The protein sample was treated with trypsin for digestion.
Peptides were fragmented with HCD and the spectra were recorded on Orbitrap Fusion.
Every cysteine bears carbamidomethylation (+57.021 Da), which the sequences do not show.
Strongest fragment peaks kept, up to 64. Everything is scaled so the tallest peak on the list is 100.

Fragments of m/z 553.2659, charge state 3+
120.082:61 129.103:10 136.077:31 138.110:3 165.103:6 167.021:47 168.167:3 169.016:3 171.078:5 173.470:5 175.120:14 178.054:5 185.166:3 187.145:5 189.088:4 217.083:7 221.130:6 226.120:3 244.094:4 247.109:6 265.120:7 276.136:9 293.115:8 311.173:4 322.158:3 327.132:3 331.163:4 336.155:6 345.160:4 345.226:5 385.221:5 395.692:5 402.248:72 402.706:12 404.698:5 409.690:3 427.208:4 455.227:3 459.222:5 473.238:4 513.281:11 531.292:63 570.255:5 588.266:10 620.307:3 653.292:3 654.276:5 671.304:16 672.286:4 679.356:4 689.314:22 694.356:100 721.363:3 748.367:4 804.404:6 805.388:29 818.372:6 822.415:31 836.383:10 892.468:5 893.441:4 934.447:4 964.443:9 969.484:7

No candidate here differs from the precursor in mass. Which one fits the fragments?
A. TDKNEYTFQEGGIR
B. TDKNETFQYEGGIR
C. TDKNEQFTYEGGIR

The peptide is TDKNETFQYEGGIR (B). b and y ion matches: 8 for A, 15 for B and 10 for C.

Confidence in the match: 0.99
Assigned peaks: 120.08 [imm(F)], 136.08 [imm(Y)], 175.12 [y1], 189.09 [a2], 217.08 [b2], 244.09 [int. NE], 265.12 [int. YE-28], 276.14 [int. FQ], 293.12 [int. YE], 336.16 [b6-18^2], 345.16 [b6^2], 345.23 [y3], 385.22 [y4-17], 402.25 [y4], 402.71 [y7-18^2], 409.69 [b7-18^2], 459.22 [b4], 473.24 [int. KNET], 513.28 [y5-18], 531.29 [y5], 570.26 [b5-18], 588.27 [b5], 671.30 [b6-18], 672.29 [b6-17], 689.31 [b6], 694.36 [y6], 721.36 [y12^2], 804.40 [y7-18], 805.39 [y7-17], 818.37 [b7-18], 822.42 [y7], 836.38 [b7], 964.44 [b8], 969.48 [y8]